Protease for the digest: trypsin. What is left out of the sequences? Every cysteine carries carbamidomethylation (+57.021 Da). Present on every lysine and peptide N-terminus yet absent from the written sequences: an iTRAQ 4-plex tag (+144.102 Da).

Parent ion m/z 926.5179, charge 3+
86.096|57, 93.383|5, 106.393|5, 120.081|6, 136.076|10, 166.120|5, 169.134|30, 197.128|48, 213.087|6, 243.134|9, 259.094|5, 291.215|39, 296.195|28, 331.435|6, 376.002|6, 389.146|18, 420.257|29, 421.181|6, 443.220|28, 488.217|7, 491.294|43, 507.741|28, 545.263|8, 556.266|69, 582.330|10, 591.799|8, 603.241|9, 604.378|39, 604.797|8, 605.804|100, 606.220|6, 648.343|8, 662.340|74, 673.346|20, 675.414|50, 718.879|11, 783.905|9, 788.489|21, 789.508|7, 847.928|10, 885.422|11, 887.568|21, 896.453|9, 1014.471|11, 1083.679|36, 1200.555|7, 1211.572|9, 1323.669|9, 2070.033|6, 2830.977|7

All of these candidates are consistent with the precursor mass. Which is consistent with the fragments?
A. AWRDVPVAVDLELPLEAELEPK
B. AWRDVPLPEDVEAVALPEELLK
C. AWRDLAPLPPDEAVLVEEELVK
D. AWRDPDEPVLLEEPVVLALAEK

(D)

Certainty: 99%
Explained peaks: 86.096 = imm. L/I | 169.134 = internal PV-CO | 197.128 = internal PV | 213.087 = internal DP | 243.134 = internal LE | 259.094 = internal EE | 291.215 = y_1 | 296.195 = internal PVV | 420.257 = y_2 | 443.220 = b_6++ | 491.294 = y_3 | 507.741 = b_7++ | 556.266 = b_8++ | 604.378 = y_4 | 605.804 = b_9++ | 662.340 = b_10++ | 673.346 = b_4 | 675.414 = y_5 | 718.879 = b_11++ | 788.489 = y_6 | 847.928 = b_13++ | 885.422 = b_6 | 887.568 = y_7 | 896.453 = b_14++ | 1014.471 = b_7 | 1083.679 = y_9 | 1323.669 = b_10